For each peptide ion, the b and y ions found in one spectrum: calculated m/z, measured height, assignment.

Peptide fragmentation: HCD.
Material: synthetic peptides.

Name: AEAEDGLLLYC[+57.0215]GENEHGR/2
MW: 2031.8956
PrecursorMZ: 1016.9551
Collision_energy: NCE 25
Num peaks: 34
175.119 6 y1
201.087 9 b2
232.140 17 y2
272.124 7 b3
369.199 15 y3
401.167 6 b4
498.242 6 y4
516.194 9 b5
573.215 8 b6
612.285 11 y5
617.767 2 y10²⁺
674.309 4 y11²⁺
686.299 32 b7
730.851 2 y12²⁺
741.327 4 y6
759.362 39 y13²⁺
798.349 28 y7
799.383 37 b8
816.875 12 y14²⁺
881.397 9 y15²⁺
912.467 23 b9
916.915 26 y16²⁺
958.380 60 y8
981.437 3 y17²⁺
1075.531 11 b10
1121.443 100 y9
1234.527 74 y10
1347.611 50 y11
1421.625 2 b13
1460.695 6 y12
1517.717 12 y13
1632.744 8 y14
1664.711 2 b15
1801.770 4 b16

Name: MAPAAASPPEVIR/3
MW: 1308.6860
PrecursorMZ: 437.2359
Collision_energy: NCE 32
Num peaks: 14
175.119 15 y1
203.085 27 b2
288.203 6 y2
307.187 8 y5²⁺
355.713 6 y6²⁺
387.271 18 y3
442.212 3 b5
516.314 20 y4
613.367 100 y5
710.420 8 y6
797.452 3 y7
868.489 3 y8
939.526 4 y9
1010.563 3 y10

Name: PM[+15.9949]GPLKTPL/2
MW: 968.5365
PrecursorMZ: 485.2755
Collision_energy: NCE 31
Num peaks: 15
132.102 3 y1
229.155 100 y2
245.095 16 b2
302.117 5 b3
330.202 11 y3
371.202 2 b7²⁺
399.170 1 b4
419.728 3 b8²⁺
458.297 2 y4
512.254 9 b5
640.349 13 b6
668.434 2 y6
725.456 5 y7
741.396 9 b7
872.491 3 y8

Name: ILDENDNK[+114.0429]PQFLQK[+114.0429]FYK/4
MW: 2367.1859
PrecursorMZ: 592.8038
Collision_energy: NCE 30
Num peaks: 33
147.113 25 y1
227.175 40 b2
310.176 24 y2
314.180 2 y6³⁺
342.202 10 b3
350.195 3 y4²⁺
414.224 3 y5²⁺
457.245 29 y3
470.766 12 y6²⁺
528.751 3 b8²⁺
544.300 7 y7²⁺
585.288 4 b5
608.330 5 y8²⁺
633.323 6 y13³⁺
641.307 8 b10²⁺
656.856 100 y9²⁺
676.338 4 y14³⁺
699.382 50 y4
714.680 5 y15³⁺
714.841 4 b11²⁺
752.375 6 y16³⁺
777.925 22 y10²⁺
827.441 62 y5
834.946 7 y11²⁺
892.460 12 y12²⁺
940.525 35 y6
949.481 14 y13²⁺
1014.003 5 y14²⁺
1056.496 8 b8
1071.516 10 y15²⁺
1087.594 32 y7
1215.652 5 y8
1312.705 26 y9

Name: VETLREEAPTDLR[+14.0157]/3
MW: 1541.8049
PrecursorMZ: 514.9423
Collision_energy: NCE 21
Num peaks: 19
229.118 25 b2
302.219 10 y2
308.177 35 y5²⁺
330.166 2 b3
343.695 3 y6²⁺
417.246 1 y3
429.222 6 b7²⁺
464.740 15 b8²⁺
513.267 1 b9²⁺
518.293 4 y4
550.788 3 y9²⁺
607.330 7 y10²⁺
615.346 25 y5
621.304 3 b11²⁺
657.854 100 y11²⁺
686.383 3 y6
722.376 25 y12²⁺
857.436 3 b7
928.473 15 b8

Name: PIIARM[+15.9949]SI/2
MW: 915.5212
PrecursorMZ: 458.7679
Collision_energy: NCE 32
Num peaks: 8
132.102 2 y1
211.144 50 b2
324.228 2 b3
349.705 1 b6²⁺
522.270 5 y4
593.308 39 y5
706.392 100 y6
819.476 29 y7

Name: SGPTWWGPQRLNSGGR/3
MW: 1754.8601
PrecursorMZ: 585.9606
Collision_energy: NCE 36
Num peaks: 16
145.061 3 b2
175.119 12 y1
242.114 3 b3
343.161 3 b4
376.194 3 y4
380.215 3 y7²⁺
490.237 4 y5
492.770 16 y9²⁺
521.281 81 y10²⁺
603.321 7 y6
614.321 100 y11²⁺
707.360 58 y12²⁺
757.884 38 y13²⁺
762.871 11 b14²⁺
806.411 9 y14²⁺
834.921 2 y15²⁺

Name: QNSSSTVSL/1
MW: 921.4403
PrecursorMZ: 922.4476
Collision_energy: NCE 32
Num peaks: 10
219.134 28 y2
243.109 100 b2
318.202 14 y3
330.141 86 b3
417.173 47 b4
504.205 25 b5
605.253 28 b6
680.346 6 y7
704.321 28 b7
791.353 22 b8

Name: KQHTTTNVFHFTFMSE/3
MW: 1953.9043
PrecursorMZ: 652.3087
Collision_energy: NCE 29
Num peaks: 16
148.060 98 y1
235.092 100 y2
257.161 4 b2
366.133 5 y3
394.220 3 b3
406.206 4 b7²⁺
455.741 5 b8²⁺
597.804 23 b10²⁺
671.339 16 b11²⁺
697.363 5 b6
721.862 31 b12²⁺
795.397 49 b13²⁺
860.917 29 b14²⁺
904.433 14 b15²⁺
910.474 5 b8
1057.542 9 b9

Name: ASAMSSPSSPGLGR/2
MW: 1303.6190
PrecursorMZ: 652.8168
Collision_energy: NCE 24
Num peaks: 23
159.076 1 b2
175.119 1 y1
230.114 11 b3
232.140 5 y2
361.154 11 b4
385.711 5 y8²⁺
429.227 3 y9²⁺
448.186 8 b5
472.743 1 y10²⁺
499.299 20 y5
535.218 11 b6
538.264 7 y11²⁺
573.782 7 y12²⁺
586.331 5 y6
617.298 2 y13²⁺
673.363 5 y7
770.416 100 y8
806.335 3 b9
857.448 40 y9
944.480 61 y10
1073.493 2 b12
1075.520 8 y11
1146.557 2 y12

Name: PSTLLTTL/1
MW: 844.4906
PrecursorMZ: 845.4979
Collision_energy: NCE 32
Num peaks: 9
185.092 15 b2
233.150 8 y2
286.140 68 b3
334.197 5 y3
399.224 100 b4
447.281 3 y4
512.308 47 b5
613.356 12 b6
714.403 6 b7

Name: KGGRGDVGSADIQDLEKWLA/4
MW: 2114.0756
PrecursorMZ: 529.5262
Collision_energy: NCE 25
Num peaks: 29
203.139 7 y2
334.165 1 b11³⁺
371.860 5 b12³⁺
380.224 3 y6²⁺
389.218 1 y3
407.712 2 b9²⁺
414.546 5 b13³⁺
437.737 1 y7²⁺
443.230 6 b10²⁺
452.888 6 b14³⁺
490.583 1 b15³⁺
500.744 100 b11²⁺
517.313 6 y4
557.286 52 b12²⁺
571.295 1 b6
576.295 4 b17³⁺
621.315 11 b13²⁺
638.322 45 b18³⁺
646.356 17 y5
676.017 13 b19³⁺
678.829 33 b14²⁺
735.371 5 b15²⁺
759.440 6 y6
799.892 15 b16²⁺
863.940 18 b17²⁺
874.467 15 y7
956.979 4 b18²⁺
1000.481 2 b11
1002.525 2 y8